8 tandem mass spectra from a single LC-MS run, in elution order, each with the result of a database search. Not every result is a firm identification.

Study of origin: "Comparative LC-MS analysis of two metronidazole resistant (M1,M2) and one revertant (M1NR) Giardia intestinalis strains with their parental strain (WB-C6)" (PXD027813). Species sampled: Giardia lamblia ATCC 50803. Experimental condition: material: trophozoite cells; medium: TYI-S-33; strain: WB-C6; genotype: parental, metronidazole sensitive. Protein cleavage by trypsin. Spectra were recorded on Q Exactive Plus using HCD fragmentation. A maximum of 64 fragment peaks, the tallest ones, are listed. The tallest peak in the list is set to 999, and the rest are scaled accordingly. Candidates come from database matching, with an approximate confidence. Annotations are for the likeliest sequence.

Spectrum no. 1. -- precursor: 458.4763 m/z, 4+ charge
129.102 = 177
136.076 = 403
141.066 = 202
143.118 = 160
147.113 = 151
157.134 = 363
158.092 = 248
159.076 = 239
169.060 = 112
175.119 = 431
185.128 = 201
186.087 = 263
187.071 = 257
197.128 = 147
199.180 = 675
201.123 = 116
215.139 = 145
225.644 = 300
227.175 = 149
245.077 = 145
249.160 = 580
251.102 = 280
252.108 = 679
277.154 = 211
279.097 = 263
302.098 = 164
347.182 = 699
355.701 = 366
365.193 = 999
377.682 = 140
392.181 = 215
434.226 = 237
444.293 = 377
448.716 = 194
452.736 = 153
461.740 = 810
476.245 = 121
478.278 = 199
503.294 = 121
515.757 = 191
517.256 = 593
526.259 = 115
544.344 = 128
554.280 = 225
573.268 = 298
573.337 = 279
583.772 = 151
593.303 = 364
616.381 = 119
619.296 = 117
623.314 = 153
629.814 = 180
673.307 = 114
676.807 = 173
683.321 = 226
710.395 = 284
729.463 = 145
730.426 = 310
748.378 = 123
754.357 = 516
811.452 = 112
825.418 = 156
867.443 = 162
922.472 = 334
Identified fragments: 175.119 -> y1, 444.293 -> y4, 573.337 -> y5, 710.395 -> y6, 355.701 -> y6^2+, 825.418 -> y7, 922.472 -> y8, 461.740 -> y8^2+, 526.259 -> y9^2+, 583.772 -> y10^2+, 619.296 -> y11^2+, 676.807 -> y12^2+, 252.108 -> b2, 365.193 -> b3, 478.278 -> b4, 593.303 -> b5, 158.092 -> y1-NH3, 452.736 -> y8-H2O^2+, 517.256 -> y9-H2O^2+, 347.182 -> b3-H2O, 159.076 -> int(DA-CO), 187.071 -> int(DA), 199.180 -> int(LI-CO), 227.175 -> int(LI), 245.077 -> int(DE), 302.098 -> int(DAD)
Sequence: HNLIDADEPDHEAVVR picked at isotope +1
Certainty: favoured, 80%
Not ruled out: HNLLDADEPDHEAVVR picked at isotope +1, outside chance, 15%
I/L variants: identical fragment masses.

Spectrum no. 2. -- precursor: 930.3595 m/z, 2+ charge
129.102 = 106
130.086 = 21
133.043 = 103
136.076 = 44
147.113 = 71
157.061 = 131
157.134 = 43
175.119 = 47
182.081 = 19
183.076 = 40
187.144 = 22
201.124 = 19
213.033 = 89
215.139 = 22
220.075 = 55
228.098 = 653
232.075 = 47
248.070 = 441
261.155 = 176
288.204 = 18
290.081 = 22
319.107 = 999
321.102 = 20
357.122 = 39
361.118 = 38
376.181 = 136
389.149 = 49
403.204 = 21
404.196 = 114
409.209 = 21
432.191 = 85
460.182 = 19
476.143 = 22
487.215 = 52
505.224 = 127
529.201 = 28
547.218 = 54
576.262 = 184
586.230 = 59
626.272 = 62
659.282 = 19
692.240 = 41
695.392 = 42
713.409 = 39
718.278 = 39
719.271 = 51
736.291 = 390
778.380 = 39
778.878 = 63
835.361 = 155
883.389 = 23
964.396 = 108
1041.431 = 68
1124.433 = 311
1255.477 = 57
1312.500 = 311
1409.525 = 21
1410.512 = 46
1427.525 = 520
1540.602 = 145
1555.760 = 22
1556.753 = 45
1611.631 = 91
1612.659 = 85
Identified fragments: 147.113 -> y1, 261.155 -> y2, 376.181 -> y3, 505.224 -> y4, 576.262 -> y5, 736.291 -> y6, 835.361 -> y7, 964.396 -> y8, 1124.433 -> y9, 1255.477 -> y10, 1312.500 -> y11, 1427.525 -> y12, 1540.602 -> y13, 1611.631 -> y14, 248.070 -> b2, 319.107 -> b3, 432.191 -> b4, 547.218 -> b5, 129.102 -> y1-H2O, 130.086 -> y1-NH3, 487.215 -> y4-H2O, 718.278 -> y6-H2O, 719.271 -> y6-NH3, 1409.525 -> y12-H2O, 529.201 -> b5-H2O, 586.230 -> b6-H2O, 220.075 -> a2, 404.196 -> a4, 232.075 -> int(C[Carbamidomethyl]A), 290.081 -> int(C[Carbamidomethyl]E), 361.118 -> int(C[Carbamidomethyl]AE), 389.149 -> int(C[Carbamidomethyl]EV), 460.182 -> int(C[Carbamidomethyl]AID), 476.143 -> int(C[Carbamidomethyl]AED), 133.043 -> C(cam) immonium
Sequence: SC[Carbamidomethyl]AIDGMC[Carbamidomethyl]EVC[Carbamidomethyl]AEDNK picked at isotope +1
Certainty: secure, 99%

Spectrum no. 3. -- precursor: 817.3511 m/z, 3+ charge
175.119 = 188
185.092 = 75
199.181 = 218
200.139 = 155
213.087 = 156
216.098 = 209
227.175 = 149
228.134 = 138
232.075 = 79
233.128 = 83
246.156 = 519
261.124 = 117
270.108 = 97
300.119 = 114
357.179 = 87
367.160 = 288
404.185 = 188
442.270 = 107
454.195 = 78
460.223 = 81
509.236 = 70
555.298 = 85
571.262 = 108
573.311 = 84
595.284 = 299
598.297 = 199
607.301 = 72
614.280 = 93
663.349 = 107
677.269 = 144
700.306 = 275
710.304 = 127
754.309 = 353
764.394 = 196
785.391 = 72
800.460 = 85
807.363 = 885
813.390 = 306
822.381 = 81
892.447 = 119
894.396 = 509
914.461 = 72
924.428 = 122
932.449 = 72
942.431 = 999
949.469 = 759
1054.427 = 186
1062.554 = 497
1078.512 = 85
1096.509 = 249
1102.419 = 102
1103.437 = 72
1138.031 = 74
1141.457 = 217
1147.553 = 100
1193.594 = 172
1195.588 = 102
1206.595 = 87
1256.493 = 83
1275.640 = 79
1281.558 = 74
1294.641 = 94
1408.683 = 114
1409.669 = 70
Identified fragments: 175.119 -> y1, 246.156 -> y2, 595.284 -> y5, 710.304 -> y6, 807.363 -> y7, 404.185 -> y7^2+, 894.396 -> y8, 1054.427 -> y9, 1141.457 -> y10, 1256.493 -> y11, 677.269 -> y12^2+, 754.309 -> y14^2+, 571.262 -> b6, 700.306 -> b7, 813.390 -> b8, 942.431 -> b9, 1096.509 -> b11, 924.428 -> b9-H2O, 785.391 -> a8, 185.092 -> int(SP), 213.087 -> int(PD), 216.098 -> int(SAG), 270.108 -> int(GPD), 300.119 -> int(PDS), 367.160 -> int(PGPD), 454.195 -> int(PGPDS), 509.236 -> int(HEIE)
Sequence: ASAGFHEIEPGPDSC[Carbamidomethyl]SPDSFDAR picked at isotope +1
Certainty: secure, 99%

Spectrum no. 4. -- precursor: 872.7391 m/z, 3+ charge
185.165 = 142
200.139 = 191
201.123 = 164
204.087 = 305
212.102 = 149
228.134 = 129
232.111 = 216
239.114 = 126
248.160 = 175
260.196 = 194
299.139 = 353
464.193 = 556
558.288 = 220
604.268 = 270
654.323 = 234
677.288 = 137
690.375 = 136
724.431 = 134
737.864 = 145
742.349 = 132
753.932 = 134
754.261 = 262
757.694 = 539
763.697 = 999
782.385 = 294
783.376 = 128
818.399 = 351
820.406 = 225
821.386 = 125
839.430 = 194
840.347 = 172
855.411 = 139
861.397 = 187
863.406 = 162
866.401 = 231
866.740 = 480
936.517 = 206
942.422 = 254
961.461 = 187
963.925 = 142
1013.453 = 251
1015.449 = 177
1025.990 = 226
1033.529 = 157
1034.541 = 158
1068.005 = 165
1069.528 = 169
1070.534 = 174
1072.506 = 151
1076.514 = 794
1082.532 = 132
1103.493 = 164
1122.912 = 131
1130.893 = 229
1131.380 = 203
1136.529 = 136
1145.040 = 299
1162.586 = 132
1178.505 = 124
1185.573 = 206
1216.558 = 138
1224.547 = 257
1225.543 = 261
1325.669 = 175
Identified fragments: 260.196 -> y2, 690.375 -> y7, 936.517 -> y9, 839.430 -> y15^2+, 961.461 -> y17^2+, 1025.990 -> y18^2+, 1076.514 -> y19^2+, 1145.040 -> y20^2+, 763.697 -> y20^3+, 464.193 -> b3, 840.347 -> b13^2+, 1178.505 -> b20^2+, 1033.529 -> y10-H2O, 1068.005 -> y19-NH3^2+, 1136.529 -> y20-NH3^2+, 299.139 -> a2, 866.401 -> prec-H2O^3+, 866.740 -> prec-NH3^3+, 1034.541 -> y10-H2O 13C
Sequence: YYHTEEDNLRENDFVNSTGALK picked at isotope +1
Certainty: probable, 90%

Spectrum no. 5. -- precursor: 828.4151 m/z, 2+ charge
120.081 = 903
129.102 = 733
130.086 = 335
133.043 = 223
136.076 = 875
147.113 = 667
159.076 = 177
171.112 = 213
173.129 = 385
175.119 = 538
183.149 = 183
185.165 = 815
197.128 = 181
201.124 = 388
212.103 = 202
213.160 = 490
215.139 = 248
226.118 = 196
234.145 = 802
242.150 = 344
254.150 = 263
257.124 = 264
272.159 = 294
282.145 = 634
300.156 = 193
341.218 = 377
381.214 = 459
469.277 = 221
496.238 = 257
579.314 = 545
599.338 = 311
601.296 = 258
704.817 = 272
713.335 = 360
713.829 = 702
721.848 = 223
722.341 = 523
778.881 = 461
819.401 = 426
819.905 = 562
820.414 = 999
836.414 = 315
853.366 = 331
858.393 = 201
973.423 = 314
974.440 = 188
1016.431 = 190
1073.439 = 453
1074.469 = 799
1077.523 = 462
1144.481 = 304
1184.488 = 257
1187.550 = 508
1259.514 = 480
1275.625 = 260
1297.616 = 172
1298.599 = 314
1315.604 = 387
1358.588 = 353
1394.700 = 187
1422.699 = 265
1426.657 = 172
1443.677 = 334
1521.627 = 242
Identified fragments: 147.113 -> y1, 234.145 -> y2, 381.214 -> y3, 579.314 -> y5, 836.414 -> y7, 973.423 -> y8, 1074.469 -> y9, 1187.550 -> y10, 1315.604 -> y11, 1443.677 -> y12, 722.341 -> y12^2+, 778.881 -> y13^2+, 213.160 -> b2, 341.218 -> b3, 469.277 -> b4, 820.414 -> b7, 1077.523 -> b9, 1275.625 -> b11, 1422.699 -> b12, 129.102 -> y1-H2O, 130.086 -> y1-NH3, 1297.616 -> y11-H2O, 1298.599 -> y11-NH3, 1426.657 -> y12-NH3, 713.335 -> y12-H2O^2+, 713.829 -> y12-NH3^2+, 185.165 -> a2, 1394.700 -> a12, 819.401 -> prec-H2O^2+, 819.905 -> prec-NH3^2+, 197.128 -> int(LT-H2O), 215.139 -> int(LT), 242.150 -> int(LQ), 257.124 -> int(QQ), 120.081 -> F immonium
Sequence: VLQQLTDQEPTFSK and a sodium ion in place of a proton (+21.982 Da), position not fixed by the fragments
Certainty: probable, 90%

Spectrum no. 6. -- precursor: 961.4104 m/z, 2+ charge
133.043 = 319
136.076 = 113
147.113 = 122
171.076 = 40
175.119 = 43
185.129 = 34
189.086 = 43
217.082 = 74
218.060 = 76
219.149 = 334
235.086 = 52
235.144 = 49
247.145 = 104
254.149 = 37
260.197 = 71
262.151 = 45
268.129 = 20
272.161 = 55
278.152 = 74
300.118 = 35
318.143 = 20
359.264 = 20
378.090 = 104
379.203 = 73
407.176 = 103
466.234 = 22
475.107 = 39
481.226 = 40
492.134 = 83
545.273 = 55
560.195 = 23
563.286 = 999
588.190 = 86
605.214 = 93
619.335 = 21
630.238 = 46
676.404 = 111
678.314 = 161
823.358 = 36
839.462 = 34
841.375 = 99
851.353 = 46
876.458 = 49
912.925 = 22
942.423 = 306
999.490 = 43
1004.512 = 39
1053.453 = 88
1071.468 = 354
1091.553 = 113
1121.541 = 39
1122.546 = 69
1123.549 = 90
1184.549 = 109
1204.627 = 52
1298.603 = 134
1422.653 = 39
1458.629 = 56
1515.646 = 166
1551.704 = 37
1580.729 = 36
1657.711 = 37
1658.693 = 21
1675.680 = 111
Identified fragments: 147.113 -> y1, 278.152 -> y2, 379.203 -> y3, 466.234 -> y4, 563.286 -> y5, 678.314 -> y6, 841.375 -> y7, 942.423 -> y8, 1071.468 -> y9, 1184.549 -> y10, 1298.603 -> y11, 1458.629 -> y12, 1515.646 -> y13, 1675.680 -> y14, 247.145 -> b2, 407.176 -> b3, 851.353 -> b7, 545.273 -> y5-H2O, 823.358 -> y7-H2O, 1053.453 -> y9-H2O, 219.149 -> a2, 171.076 -> int(ST-H2O), 189.086 -> int(ST), 218.060 -> int(C[Carbamidomethyl]G), 300.118 -> int(DPS), 378.090 -> int(C[Carbamidomethyl]GC[Carbamidomethyl]), 492.134 -> int(C[Carbamidomethyl]GC[Carbamidomethyl]N), 133.043 -> C(cam) immonium, 136.076 -> Y immonium
Sequence: FVC[Carbamidomethyl]GC[Carbamidomethyl]NLETYDPSTMK
Certainty: secure, 99%

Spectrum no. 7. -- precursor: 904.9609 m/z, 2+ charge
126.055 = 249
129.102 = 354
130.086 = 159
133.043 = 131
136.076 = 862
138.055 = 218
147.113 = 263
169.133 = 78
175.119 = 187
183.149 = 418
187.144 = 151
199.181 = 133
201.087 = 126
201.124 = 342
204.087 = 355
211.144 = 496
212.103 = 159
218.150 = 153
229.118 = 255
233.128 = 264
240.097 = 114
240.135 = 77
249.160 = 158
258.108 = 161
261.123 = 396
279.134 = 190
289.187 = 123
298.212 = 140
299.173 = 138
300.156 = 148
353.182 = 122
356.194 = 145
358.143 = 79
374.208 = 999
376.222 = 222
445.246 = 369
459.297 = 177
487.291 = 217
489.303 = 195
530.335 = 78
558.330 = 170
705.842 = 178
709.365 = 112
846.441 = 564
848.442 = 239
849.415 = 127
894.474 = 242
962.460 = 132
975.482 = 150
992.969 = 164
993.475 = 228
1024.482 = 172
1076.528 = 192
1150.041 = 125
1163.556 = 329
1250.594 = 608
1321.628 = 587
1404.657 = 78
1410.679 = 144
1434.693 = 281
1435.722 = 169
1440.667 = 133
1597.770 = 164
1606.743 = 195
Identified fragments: 147.113 -> y1, 218.150 -> y2, 289.187 -> y3, 376.222 -> y4, 489.303 -> y5, 846.441 -> y8, 975.482 -> y9, 1076.528 -> y10, 1163.556 -> y11, 1250.594 -> y12, 1321.628 -> y13, 1597.770 -> y15, 211.144 -> b2, 374.208 -> b3, 487.291 -> b4, 558.330 -> b5, 129.102 -> y1-H2O, 130.086 -> y1-NH3, 201.124 -> y2-NH3, 356.194 -> b3-H2O, 183.149 -> a2, 459.297 -> a4, 530.335 -> a5, 233.128 -> int(PY-CO), 261.123 -> int(PY), 358.143 -> int(EPM), 445.246 -> int(PYLA), 136.076 -> Y immonium
Sequence: LPYLASSTEPMELSAAK picked at isotope +1
Certainty: secure, 99%

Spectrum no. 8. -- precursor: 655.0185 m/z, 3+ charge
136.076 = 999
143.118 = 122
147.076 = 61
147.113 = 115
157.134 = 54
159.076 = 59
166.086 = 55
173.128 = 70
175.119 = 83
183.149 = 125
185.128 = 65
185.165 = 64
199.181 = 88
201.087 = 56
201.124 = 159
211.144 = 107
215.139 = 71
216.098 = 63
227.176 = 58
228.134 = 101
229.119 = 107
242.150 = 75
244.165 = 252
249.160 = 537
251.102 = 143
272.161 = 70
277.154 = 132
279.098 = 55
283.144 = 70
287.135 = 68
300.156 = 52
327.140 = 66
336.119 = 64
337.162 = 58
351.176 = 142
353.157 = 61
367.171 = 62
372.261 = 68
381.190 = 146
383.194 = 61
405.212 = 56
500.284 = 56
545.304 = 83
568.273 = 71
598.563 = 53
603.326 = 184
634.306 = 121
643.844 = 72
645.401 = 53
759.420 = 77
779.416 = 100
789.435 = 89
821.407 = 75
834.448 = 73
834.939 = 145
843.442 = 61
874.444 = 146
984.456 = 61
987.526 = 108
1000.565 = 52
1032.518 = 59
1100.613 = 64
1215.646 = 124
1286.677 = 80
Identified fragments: 147.113 -> y1, 244.165 -> y2, 372.261 -> y3, 759.420 -> y6, 874.444 -> y7, 987.526 -> y8, 1100.613 -> y9, 1215.646 -> y10, 1286.677 -> y11, 643.844 -> y11^2+, 779.416 -> y14^2+, 843.442 -> y15^2+, 277.154 -> b2, 405.212 -> b3, 834.448 -> y15-H2O^2+, 834.939 -> y15-NH3^2+, 249.160 -> a2, 157.134 -> int(AL-CO), 159.076 -> int(SA), 185.128 -> int(AL), 199.181 -> int(LL-CO), 201.124 -> int(DL-CO), 216.098 -> int(QS), 227.176 -> int(LL), 229.119 -> int(DL), 242.150 -> int(LQ), 272.161 -> int(SAL), 287.135 -> int(QSA), 300.156 -> int(LAD), 136.076 -> Y immonium
Sequence: YLQSALADLLDQQMKPK picked at isotope +1
Certainty: secure, 99%